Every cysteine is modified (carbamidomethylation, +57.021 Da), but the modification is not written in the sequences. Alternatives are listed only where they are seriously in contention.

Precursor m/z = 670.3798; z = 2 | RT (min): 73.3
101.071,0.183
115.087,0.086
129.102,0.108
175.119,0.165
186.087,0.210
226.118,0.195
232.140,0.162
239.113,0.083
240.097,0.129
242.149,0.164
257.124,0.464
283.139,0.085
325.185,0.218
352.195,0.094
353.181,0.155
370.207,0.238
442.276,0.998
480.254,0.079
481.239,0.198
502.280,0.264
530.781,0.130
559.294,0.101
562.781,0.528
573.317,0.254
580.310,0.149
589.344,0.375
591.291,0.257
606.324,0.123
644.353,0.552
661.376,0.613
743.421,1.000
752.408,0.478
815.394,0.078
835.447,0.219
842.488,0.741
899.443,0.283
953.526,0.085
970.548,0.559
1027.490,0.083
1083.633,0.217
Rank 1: QGALQVVAAPMVR - confident, 99%
Elemental formula: C58H102N18O16S | Mass error: +0.6 ppm | Backbone bonds with an ion: 9 of 12 | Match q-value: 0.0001 | Protein: PsbP C-terminal domain-containing protein (AXG93_3310s1230, A0A176W0Y3) | Residues: 173-185 | Taxon: Marchantia polymorpha | Precursor neutral mass: 1338.745 Da
Identified fragments: y7 at 743.421, y8 at 842.488, precursor-H2O^2 at 661.376, y9 at 970.548, y6 at 644.353, b3 at 257.124, y4 at 502.280, y5 at 573.317, b4 at 370.207, y10 at 1083.633, b2 at 186.087, b5-NH3 at 481.239, a1 at 101.071, y1 at 175.119, internal LQ at 242.149, b4-NH3 at 353.181, b6-NH3 at 580.310, b3-NH3 at 240.097, b4-H2O at 352.195, y9-NH3 at 953.526, b3-H2O at 239.113, b5-H2O at 480.254
Probably mixed in: TGGPQM[Oxidation]YFPLGR, charge 2, m/z 670.33; its peaks: y2 at 232.140, y4 at 442.276, y5 at 589.344, y6 at 752.408, y7 at 899.443

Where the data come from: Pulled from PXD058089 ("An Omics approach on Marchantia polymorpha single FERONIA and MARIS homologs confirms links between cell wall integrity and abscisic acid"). The sample derives from Marchantia polymorpha. Recorded for this sample: run type: fraction series; material: thallus with rhizoids; pooled conditions: Tak-1, Tak-2, Mpfer-1, Mpmri-1; extract: strong cation exchange fractionation; fraction: SCX fraction 7. The digest was prepared with trypsin. Setup: Q Exactive Plus, HCD.